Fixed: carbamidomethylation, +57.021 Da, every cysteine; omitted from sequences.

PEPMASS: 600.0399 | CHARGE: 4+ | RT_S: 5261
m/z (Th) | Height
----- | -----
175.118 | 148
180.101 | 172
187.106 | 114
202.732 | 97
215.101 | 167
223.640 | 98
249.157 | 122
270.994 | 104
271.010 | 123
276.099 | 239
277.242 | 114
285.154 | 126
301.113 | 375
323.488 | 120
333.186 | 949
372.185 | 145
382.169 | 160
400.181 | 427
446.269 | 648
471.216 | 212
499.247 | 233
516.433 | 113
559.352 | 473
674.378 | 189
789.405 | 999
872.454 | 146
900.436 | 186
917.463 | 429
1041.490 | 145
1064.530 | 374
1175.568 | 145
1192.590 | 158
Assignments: 175.118 [y1], 187.106 [a2], 215.101 [b2], 223.640 [y4++], 276.099 [M(ox)Q internal], 285.154 [VAN internal], 301.113 [DGGA internal], 333.186 [y3], 372.185 [a5], 382.169 [b5-H2O], 400.181 [b5], 446.269 [y4], 499.247 [b6], 559.352 [y5], 674.378 [y6], 789.405 [y7], 900.436 [y8-NH3], 917.463 [y8], 1041.490 [b11-NH3], 1064.530 [y9], 1175.568 [y10-NH3], 1192.590 [y10]
Possible sequences: {"VDGGAVANNFLM(ox)QFQS(fo)DILGTR": "90%"}
Formula: C103H161N29O35S
Mass error: -5.2 ppm
Explained intensity: 84%
Bonds covered: 12 of 21
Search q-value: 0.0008
Neutral mass: 2396.130 Da
Stretches of unproven order: V1-D2, G3-A5, A7-M12, G20-T21

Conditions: The enzyme used for digestion was trypsin. Spectra from Orbitrap Fusion Lumos, fragmentation method HCD.